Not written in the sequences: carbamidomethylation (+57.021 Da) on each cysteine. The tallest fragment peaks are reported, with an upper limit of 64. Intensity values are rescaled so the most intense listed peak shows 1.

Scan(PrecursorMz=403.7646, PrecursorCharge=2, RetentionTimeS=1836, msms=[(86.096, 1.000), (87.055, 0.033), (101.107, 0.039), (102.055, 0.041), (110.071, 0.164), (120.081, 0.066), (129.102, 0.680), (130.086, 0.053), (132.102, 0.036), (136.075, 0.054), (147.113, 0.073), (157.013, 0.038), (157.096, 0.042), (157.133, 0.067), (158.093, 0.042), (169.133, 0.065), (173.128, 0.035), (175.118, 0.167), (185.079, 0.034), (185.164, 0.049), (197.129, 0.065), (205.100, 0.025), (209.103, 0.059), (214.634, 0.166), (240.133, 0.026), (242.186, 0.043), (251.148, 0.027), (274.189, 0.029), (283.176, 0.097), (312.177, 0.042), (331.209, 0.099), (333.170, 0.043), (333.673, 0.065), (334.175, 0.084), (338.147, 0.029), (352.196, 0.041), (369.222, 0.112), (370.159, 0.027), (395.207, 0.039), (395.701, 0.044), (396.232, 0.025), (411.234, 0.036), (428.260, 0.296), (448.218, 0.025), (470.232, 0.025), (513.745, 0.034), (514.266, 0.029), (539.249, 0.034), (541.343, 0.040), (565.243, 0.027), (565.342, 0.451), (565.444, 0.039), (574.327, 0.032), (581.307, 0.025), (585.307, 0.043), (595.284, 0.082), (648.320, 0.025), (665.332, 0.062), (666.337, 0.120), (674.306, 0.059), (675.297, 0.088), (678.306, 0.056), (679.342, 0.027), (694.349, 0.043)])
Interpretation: KIPVPPR (50%)
Precursor neutral mass: 805.515 Da
Annotation: 86.10 -> immonium L/I, 101.11 -> a1, 158.09 -> y1-NH3, 175.12 -> y1, 242.19 -> b2, 283.18 -> y5++, 352.20 -> y3-NH3, 369.22 -> y3, 565.34 -> y5
Likely also present: KGHAVGDIPGVR (3+), giving 331.21 -> y3, 428.26 -> y4, 541.34 -> y5, 665.33 -> b7

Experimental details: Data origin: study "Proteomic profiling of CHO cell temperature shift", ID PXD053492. The biological material was derived from Cricetulus griseus. Sample conditions: strain: CHO-K1 (monoclonal antibody producing); material: cells; medium: SFM-II; treatment: temperature shift to 31 °C. Proteins were subjected to digestion with trypsin. Fragmentation by HCD; spectra measured on Orbitrap Eclipse.